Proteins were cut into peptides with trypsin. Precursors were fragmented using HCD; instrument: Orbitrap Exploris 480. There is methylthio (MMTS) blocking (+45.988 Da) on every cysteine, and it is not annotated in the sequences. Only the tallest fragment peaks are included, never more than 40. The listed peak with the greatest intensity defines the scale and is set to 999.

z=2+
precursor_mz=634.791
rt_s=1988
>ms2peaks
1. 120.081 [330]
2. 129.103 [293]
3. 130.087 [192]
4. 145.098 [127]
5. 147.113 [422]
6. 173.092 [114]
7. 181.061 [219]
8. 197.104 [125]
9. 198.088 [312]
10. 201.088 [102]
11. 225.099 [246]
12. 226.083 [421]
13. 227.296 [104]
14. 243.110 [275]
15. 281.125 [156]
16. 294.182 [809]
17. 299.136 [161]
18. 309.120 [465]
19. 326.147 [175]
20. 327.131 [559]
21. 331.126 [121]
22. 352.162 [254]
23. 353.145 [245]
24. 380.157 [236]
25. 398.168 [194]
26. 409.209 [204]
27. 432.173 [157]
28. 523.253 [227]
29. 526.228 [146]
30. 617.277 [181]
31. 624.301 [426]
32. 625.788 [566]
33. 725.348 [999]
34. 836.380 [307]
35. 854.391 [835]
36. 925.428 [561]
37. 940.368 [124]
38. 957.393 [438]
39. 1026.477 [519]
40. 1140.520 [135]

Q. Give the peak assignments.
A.
120.081: F immonium
129.103: y1-H2O
130.087: y1-NH3
145.098: internal-TA-CO
147.113: y1
173.092: internal-TA
201.088: internal-AE
225.099: b2-H2O
226.083: b2-NH3
243.110: b2
294.182: y2
326.147: b3-H2O
327.131: b3-NH3
331.126: internal-TND
398.168: b4-NH3
409.209: y3
432.173: internal-TTND
523.253: y4
526.228: b5-H2O
624.301: y5
625.788: precursor-H2O 2+
725.348: y6
836.380: y7-H2O
854.391: y7
925.428: y8
957.393: b9-H2O
1026.477: y9
1140.520: y10

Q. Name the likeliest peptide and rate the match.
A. QNTAETTNDFK
Match probability: 99%
Runners-up: none in contention